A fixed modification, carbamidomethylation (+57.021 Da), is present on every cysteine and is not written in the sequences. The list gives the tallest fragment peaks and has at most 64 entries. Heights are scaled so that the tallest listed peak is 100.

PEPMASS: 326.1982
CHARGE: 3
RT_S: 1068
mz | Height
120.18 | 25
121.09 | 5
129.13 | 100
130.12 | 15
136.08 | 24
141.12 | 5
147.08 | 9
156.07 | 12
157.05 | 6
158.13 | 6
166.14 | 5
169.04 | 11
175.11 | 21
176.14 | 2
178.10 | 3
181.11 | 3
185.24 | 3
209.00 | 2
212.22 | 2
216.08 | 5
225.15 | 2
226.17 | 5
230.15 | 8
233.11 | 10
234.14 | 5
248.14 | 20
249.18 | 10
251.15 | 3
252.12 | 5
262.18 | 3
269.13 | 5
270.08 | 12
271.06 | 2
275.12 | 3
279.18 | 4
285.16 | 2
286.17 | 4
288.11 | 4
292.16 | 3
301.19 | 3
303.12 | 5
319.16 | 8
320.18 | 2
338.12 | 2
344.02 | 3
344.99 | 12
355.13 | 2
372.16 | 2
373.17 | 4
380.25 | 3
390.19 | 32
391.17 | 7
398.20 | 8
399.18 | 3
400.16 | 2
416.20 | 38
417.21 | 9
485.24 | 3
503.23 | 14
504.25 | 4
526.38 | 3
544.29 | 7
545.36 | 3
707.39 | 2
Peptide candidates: {"GVIYKPATK": "almost certain, 99%"}
Elemental formula: C46H77N11O12
Error: -2.6 ppm
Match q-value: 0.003
Precursor neutral mass: 975.573 Da
Stretches of unproven order: G1-I3, Y4-K5
Labelled peaks: {"a2 or y1-H2O": 129.13, "Y immonium": 136.08, "y1": 147.08, "y2-H2O": 230.15, "y2": 248.14, "b3-H2O": 252.12, "b3": 270.08, "y3": 319.16, "y4-H2O": 398.20, "y4": 416.20, "y4 isotope": 417.21, "y6": 707.39}

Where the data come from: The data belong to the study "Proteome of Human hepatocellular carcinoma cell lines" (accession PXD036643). Biological source: Homo sapiens. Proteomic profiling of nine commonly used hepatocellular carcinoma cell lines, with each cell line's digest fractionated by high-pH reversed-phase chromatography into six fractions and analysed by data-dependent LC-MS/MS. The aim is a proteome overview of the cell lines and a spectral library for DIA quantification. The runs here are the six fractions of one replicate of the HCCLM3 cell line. The sample: run type: fraction series; strain: HCCLM3; material: cultured cells; health: hepatocellular carcinoma; medium: DMEM with 10% fetal bovine serum; extract: whole-cell lysate tryptic peptides, high-pH reversed-phase fractionated; fraction: 4. Protein cleavage by trypsin. MS instrument: Q Exactive HF | fragmentation: HCD. Expect fragment mass errors of up to 0.5 m/z.